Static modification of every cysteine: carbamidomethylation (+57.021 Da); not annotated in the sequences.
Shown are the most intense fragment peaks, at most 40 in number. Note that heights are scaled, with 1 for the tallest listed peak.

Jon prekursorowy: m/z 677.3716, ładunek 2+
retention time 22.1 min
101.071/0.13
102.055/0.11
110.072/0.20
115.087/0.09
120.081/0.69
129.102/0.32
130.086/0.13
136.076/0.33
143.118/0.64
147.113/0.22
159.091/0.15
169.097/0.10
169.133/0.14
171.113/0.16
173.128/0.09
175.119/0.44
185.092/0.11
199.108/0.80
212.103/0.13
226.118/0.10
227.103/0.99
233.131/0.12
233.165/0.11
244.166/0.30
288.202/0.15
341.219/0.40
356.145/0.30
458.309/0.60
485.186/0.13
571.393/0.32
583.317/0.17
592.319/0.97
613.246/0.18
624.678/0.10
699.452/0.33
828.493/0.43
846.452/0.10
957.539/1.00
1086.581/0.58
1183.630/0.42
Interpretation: GIPEEEQIGLLR
Confidence: very strong, 99%
Elemental formula: C59H100N16O20; Backbone bonds with an ion: 9 of 11; Protein's organism: Pteropus alecto; Measured neutral mass: 1352.729 Da; Cleavage: one end was not made by the enzyme; Order not shown by the fragments: G1-I2, G9-L10
Matched peaks:
175.119 y1
288.202 y2
458.309 y4
571.393 y5
699.452 y6
828.493 y7
957.539 y8
1086.581 y9
1183.630 y10
592.319 y10²⁺
171.113 b2
583.317 y10-H2O²⁺
143.118 a2
199.108 internal PE-CO
227.103 internal PE
356.145 internal PEE
485.186 internal PEEE
613.246 internal PEEEQ
101.071 Q immonium
102.055 E immonium

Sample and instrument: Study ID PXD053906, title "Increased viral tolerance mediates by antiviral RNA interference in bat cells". The origin of the sample is Pteropus alecto. Conditions of this sample: strain: PaKi (bat kidney cell line); material: cell lysate immunoprecipitate; treatment: Sindbis virus (SINV-GFP) infection; dose: MOI 0.5; time: 24 h post infection; extract: J2 anti-dsRNA antibody pull-down. Peptides were produced with trypsin as the protease. Data were collected with HCD fragmentation on Q Exactive HF.